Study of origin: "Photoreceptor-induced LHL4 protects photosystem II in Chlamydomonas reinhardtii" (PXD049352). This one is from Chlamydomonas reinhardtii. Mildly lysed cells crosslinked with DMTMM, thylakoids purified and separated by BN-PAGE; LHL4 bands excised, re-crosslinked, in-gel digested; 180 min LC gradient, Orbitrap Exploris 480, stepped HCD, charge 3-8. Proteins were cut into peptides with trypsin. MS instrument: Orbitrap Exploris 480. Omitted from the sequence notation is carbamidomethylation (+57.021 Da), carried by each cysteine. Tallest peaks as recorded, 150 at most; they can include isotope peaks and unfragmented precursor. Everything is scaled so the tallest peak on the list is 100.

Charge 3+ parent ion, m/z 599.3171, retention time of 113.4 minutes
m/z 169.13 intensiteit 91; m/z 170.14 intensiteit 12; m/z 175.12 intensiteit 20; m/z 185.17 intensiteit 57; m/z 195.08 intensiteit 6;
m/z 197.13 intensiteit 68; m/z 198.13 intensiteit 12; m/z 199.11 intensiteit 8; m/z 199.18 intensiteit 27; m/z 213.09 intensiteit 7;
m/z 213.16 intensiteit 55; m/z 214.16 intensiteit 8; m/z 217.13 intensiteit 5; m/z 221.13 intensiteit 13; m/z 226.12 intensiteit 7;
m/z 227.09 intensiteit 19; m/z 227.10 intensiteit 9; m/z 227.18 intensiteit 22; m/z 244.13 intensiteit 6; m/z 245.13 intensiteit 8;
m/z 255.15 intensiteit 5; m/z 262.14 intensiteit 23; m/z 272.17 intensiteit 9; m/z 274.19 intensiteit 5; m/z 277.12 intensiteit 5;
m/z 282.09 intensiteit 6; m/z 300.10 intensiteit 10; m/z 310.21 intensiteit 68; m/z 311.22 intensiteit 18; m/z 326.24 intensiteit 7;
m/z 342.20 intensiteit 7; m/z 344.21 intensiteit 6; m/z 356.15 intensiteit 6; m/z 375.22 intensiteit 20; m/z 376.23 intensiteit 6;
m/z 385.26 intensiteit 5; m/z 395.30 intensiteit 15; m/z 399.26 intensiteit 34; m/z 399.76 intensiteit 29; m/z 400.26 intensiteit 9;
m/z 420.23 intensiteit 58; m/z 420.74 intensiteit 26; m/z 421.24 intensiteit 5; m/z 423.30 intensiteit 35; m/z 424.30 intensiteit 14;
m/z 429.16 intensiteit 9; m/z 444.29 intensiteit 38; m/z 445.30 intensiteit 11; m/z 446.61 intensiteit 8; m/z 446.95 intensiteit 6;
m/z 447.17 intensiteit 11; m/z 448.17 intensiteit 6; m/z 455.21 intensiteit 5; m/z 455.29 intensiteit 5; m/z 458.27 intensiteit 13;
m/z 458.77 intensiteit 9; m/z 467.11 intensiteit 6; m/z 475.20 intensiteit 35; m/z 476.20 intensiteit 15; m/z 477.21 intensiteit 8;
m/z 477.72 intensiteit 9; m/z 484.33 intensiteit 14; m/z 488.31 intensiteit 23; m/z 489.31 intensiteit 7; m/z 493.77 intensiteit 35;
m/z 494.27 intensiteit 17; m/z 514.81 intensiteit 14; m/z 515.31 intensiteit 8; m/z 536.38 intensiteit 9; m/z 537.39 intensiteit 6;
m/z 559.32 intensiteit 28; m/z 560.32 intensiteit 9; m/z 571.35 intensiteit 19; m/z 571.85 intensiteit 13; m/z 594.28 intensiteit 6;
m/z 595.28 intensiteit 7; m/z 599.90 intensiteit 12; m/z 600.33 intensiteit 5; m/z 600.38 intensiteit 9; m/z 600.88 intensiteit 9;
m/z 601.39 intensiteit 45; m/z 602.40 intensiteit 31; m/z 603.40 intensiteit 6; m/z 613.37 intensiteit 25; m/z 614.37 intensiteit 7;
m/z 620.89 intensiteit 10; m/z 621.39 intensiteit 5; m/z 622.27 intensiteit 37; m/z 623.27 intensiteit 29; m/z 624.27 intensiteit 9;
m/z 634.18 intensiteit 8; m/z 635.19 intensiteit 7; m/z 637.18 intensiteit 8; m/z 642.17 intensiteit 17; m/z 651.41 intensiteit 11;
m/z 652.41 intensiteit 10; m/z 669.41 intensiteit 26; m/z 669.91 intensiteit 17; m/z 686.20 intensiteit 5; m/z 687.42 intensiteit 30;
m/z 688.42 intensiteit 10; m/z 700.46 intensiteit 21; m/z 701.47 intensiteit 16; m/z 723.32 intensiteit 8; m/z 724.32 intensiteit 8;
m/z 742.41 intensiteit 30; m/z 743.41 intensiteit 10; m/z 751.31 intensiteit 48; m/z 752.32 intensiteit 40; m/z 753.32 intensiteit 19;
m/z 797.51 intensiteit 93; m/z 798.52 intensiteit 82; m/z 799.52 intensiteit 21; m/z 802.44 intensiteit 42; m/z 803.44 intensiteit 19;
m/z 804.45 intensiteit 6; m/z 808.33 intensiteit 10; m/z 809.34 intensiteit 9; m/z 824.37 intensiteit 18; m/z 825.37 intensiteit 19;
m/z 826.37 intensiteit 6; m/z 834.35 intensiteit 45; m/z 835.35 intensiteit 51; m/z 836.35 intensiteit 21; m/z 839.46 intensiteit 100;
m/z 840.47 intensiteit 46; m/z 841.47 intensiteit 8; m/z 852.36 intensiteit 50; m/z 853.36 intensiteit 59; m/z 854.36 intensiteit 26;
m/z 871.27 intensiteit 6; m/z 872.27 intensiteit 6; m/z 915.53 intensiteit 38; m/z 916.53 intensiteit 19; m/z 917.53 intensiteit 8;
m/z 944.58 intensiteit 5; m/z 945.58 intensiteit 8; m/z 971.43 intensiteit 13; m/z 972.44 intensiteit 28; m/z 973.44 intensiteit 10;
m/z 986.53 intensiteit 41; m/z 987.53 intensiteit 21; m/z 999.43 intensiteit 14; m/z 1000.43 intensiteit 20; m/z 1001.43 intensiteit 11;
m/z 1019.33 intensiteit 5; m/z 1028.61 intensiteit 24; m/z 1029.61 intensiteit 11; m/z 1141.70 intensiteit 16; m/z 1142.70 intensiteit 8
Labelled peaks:
y(2) +DK: 262.14
y(3) +L: 375.22
y(4) +L: 488.31
y(5) +L: 601.39
y(6) +V: 700.46
y(7) +P: 797.51
y(7)++: 399.26
y(8) +F: 944.58
b(6): 751.31
b(7) +T: 852.36
b(8) +F: 999.43
y(2)-H2O: 244.13
y(9)-NH3: 1028.61
y(9)-NH3++: 514.81
b(2)-H2O: 227.09
b(4)-H2O: 475.20
b(5)-H2O: 622.27
b(7)-H2O: 834.35
a(6): 723.32
a(7): 824.37
a(8): 971.43
int. PVL: 310.21
int. VLL: 326.24
int. LLD: 342.20
int. PVLL: 423.30
int. LLLD: 455.29
int. PVLLL: 536.38
int. PVLLLD: 651.41
int. PVL M+1: 311.22
y(3) M+1: 376.23
y(7)++ M+1: 399.76
y(7)++ M+2: 400.26
int. PVLL M+1: 424.30
b(4)-H2O M+1: 476.20
b(4)-H2O M+2: 477.21
y(4) M+1: 489.31
y(9)-NH3++ M+1: 515.31
int. PVLLL M+1: 537.39
y(5) M+1: 602.40
y(5) M+2: 603.40
b(5)-H2O M+1: 623.27
b(5)-H2O M+2: 624.27
int. PVLLLD M+1: 652.41
y(6) M+1: 701.47
b(6) M+1: 752.32
b(6) M+2: 753.32
y(7) M+1: 798.52
y(7) M+2: 799.52
a(7) M+1: 825.37
a(7) M+2: 826.37
y(9)-NH3 M+1: 1029.61
Assignment: M[+15.9949]PTFFE[-18.0106]TFPVLLLDK (confidence 40%); else M[+15.9949]PT[-18.0106]FFETFPVLLLDK (confidence 35%)
Observed mass: 1794.929 Da